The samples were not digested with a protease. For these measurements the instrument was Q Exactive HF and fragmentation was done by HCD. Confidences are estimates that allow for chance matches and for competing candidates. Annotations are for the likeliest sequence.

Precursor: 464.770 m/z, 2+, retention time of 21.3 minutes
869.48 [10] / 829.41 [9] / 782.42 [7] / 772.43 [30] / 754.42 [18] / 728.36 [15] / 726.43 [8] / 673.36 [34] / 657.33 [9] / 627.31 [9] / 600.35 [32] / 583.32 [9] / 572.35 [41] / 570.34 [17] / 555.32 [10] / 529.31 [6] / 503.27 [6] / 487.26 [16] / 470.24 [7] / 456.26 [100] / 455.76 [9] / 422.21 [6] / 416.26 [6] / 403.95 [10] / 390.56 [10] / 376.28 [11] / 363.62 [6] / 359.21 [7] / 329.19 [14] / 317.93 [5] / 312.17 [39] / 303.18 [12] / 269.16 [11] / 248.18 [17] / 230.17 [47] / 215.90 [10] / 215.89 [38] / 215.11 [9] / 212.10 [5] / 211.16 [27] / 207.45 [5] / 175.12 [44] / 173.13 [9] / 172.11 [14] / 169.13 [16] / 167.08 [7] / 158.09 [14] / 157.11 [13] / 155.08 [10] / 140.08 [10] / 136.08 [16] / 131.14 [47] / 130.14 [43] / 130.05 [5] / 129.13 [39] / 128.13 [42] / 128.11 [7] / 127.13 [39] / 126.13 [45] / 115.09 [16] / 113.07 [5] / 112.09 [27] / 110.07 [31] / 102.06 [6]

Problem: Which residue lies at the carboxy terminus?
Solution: Arginine [R].

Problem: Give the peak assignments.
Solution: 456.26 [precursor-NH3++], 175.12 [y1], 572.35 [a6], 312.17 [y3-NH3], 673.36 [y7], 600.35 [b6], 772.43 [y8], 112.09 [imm R-NH3], 754.42 [b8], 487.26 [b5], 158.09 [y1-NH3], 329.19 [y3], 157.11 [y1-H2O], 455.76 [precursor-H2O++], 583.32 [b6-NH3], 215.11 [y2-NH3], 726.43 [a8], 470.24 [b5-NH3], 529.31 [y5]

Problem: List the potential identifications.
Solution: RVGSSLPGR (confidence 99%)